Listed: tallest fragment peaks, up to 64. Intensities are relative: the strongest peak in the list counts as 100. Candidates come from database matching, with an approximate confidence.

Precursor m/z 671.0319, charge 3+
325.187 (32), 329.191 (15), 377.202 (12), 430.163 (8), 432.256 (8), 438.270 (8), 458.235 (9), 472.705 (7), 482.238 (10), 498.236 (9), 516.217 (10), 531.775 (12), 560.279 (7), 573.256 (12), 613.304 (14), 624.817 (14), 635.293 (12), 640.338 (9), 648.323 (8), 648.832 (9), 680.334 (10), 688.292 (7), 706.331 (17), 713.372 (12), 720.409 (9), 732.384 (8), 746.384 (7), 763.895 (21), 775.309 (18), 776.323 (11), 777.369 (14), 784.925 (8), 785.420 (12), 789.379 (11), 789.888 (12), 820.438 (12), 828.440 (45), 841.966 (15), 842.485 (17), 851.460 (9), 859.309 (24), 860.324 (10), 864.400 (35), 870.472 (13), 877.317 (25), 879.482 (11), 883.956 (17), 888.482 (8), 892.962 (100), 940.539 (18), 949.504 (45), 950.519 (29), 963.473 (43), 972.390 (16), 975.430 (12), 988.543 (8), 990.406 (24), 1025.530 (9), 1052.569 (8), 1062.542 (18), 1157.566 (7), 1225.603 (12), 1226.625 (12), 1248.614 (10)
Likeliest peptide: ILESEGRPLHFLEITEK
Reliability: 99%
Modifications: none | Molecular formula: C91H147N23O28 | Matched intensity: 26% | Backbone bonds with an ion: 9 of 16 | Residues whose order the peaks leave open: G6-R7, P8-H10, L12-I14, T15-K17
Marked peaks:
377.202 → y3
640.338 → b11²⁺
720.409 → y12²⁺
784.925 → y13²⁺
785.420 → b7
828.440 → y14²⁺
879.482 → y7
883.956 → y15-H2O²⁺
892.962 → y15²⁺
949.504 → y16²⁺
Apparently also in the isolation window: EGLFKAEIVPVQIPGKKPEDVVTVSDDEGPR/5 at m/z 670.56, with y3 329.191, y4 458.235, y6 688.292, b8 888.482, y9 975.430

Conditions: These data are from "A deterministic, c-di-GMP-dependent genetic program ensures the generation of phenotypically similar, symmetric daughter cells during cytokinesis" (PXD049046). The sample is from Myxococcus xanthus. Sample conditions: material: cells; treatment: biotin 100 µM and cephalexin 35 µg/ml; time: 4 h; medium: 1% CTT liquid medium; extract: streptavidin enrichment of biotinylated proteins, on-bead tryptic digest. Peptides were produced with trypsin as the protease. Instrument and fragmentation method: Orbitrap Exploris 480, HCD.